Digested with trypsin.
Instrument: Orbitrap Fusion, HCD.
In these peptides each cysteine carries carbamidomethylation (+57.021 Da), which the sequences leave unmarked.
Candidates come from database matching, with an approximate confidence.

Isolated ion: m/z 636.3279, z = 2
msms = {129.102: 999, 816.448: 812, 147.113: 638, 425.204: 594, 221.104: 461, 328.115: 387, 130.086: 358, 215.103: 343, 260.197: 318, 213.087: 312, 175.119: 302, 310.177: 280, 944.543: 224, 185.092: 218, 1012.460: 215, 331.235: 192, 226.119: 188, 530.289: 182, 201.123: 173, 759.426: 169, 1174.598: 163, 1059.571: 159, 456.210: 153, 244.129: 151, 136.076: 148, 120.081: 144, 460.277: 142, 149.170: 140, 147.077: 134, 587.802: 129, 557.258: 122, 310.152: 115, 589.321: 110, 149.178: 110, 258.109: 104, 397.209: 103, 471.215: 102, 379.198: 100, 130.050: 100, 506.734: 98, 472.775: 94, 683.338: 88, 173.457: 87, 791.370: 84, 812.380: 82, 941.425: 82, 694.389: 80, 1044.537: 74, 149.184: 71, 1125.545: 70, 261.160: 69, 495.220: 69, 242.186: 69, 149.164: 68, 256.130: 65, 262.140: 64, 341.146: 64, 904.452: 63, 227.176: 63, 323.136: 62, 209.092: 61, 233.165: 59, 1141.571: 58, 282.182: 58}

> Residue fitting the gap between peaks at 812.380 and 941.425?
A gap of 129.045 fits glutamate (E), residue mass 129.043.

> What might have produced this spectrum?
#1 PDDKGGLEEALK 99%

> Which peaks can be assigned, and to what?
147.113: y1+
260.197: y2+
331.235: y3+
460.277: y4+
589.321: y5+
759.426: y7+
816.448: y8+
944.543: y9+
472.775: y9++
1059.571: y10+
530.289: y10++
1174.598: y11+
587.802: y11++
213.087: b2+
328.115: b3+
456.210: b4+
683.338: b7+
812.380: b8+
941.425: b9+
471.215: b9++
1012.460: b10+
506.734: b10++
1125.545: b11+
129.102: y1-H2O+
130.086: y1-NH3+
242.186: y2-H2O+
495.220: b5-H2O+
185.092: a2+
244.129: int(DK)